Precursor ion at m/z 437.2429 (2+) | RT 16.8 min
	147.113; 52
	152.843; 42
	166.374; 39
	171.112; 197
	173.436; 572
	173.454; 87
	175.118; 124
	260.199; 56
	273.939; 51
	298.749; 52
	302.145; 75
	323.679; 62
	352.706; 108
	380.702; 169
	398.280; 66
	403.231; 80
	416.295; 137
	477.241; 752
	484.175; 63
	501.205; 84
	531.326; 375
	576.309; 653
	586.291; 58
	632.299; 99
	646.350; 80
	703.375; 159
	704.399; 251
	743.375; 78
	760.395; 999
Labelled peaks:
147.11	y1+ +K
260.20	y2+ +I
416.30	y3+ +R
531.33	y4+ +D
646.35	y5+ +D
323.68	y5++
703.38	y6+ +G
760.40	y7+ +G
380.70	y7++
171.11	b2+ +LG
743.38	y7-NH3+
Assignment: LGGDDRIK, secure
Elemental formula: C36H64N12O13
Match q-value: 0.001
Precursor neutral mass: 872.471 Da
Residues the ladder does not order: none

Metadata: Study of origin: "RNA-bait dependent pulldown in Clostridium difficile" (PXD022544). The sample is from Clostridioides difficile 630. RNA-binding proteins of Clostridium difficile strain 630 were captured from cell lysate with biotinylated bait RNAs on streptavidin beads and identified by mass spectrometry. Sample details: strain: 630; material: cell lysate; extract: RNA-bait pull-down eluate (streptavidin beads). Proteins were subjected to digestion with trypsin. Precursors were fragmented using HCD; instrument: Orbitrap Fusion.